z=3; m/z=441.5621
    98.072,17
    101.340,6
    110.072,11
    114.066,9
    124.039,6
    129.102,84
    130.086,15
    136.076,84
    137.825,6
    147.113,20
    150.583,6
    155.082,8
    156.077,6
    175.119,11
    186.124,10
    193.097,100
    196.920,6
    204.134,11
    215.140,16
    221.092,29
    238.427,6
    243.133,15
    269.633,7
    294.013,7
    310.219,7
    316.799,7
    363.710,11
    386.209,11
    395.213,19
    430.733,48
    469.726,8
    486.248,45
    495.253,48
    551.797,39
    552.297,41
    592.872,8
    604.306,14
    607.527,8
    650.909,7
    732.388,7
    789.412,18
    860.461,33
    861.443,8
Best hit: GYIEAGKDREGK
P(correct): 99%
Modified residues: none
Calculated monoisotopic mass: 1321.6626 Da
Cleavages seen: 7 of 11
From protein: Fructose-1,6-bisphosphate aldolase, class II (fba, B0MEJ1)
Protein's organism: Anaerostipes caccae
Residues the ladder does not order: G1-Y2, G6-K7, D8-E10
Annotated peaks: 147.113 (y1), 204.134 (y2), 604.306 (y5), 789.412 (y7), 395.213 (y7^2), 860.461 (y8), 430.733 (y8^2), 495.253 (y9^2), 551.797 (y10^2), 221.092 (b2), 129.102 (y1-H2O), 130.086 (y1-NH3), 186.124 (y2-H2O), 386.209 (y7-H2O^2), 486.248 (y9-H2O^2), 193.097 (a2), 215.140 (int. IE-CO), 243.133 (int. IE), 136.076 (Y immonium), 552.297 (y10^2+i)

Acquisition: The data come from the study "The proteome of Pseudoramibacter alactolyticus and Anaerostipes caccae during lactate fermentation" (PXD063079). Organisms in this study: Anaerostipes caccae and Pseudoramibacter alactolyticus. Sample details: material: cells; time: mid-exponential phase. The digestion used trypsin. Run on Q Exactive, fragmented with HCD.